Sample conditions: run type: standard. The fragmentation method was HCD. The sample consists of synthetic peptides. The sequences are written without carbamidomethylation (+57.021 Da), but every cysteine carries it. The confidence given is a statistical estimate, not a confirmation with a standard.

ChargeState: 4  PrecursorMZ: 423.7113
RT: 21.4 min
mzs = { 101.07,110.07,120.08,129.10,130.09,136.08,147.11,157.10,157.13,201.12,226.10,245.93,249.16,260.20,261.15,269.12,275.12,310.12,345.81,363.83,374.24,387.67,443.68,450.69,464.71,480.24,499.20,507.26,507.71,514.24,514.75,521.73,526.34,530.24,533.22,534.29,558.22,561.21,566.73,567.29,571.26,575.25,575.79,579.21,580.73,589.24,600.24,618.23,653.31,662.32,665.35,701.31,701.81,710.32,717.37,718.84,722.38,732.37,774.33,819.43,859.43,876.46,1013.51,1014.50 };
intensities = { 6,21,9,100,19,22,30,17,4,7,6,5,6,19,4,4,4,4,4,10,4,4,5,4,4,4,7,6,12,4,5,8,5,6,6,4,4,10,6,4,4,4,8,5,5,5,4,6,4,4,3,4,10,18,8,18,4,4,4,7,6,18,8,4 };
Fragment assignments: y1 +K = 147.11 | y2 +L = 260.20 | y5 +NQY = 665.35 | y6 +G = 722.38 | y7 +P = 819.43 | y8 +G = 876.46 | y9 +H = 1013.51 | y9²⁺ = 507.26 | y10²⁺ +H = 575.79 | y13²⁺ +NGD = 718.84 | b2 +VG = 157.10 | b11²⁺ = 514.24 | b12²⁺ +N = 571.26 | y1-NH3 = 130.09 | y4-NH3 = 534.29 | y8-NH3 = 859.43 | y12-NH3²⁺ = 653.31 | y13-NH3²⁺ = 710.32 | a2 = 129.10 | int. PGN = 269.12 | int. HH = 275.12 | int. GDH = 310.12 | imm(Q) = 101.07 | imm(H) = 110.07 | imm(Y) = 136.08
Peptide: VGVNGDHHGPGNQYLK
Match confidence: 0.99
Alternatives: none
Modifications: none
Chemical formula: C73H110N24O23
Theoretical neutral mass: 1690.8176 Da
Matched intensity: 62%
Bond coverage: 11 of 15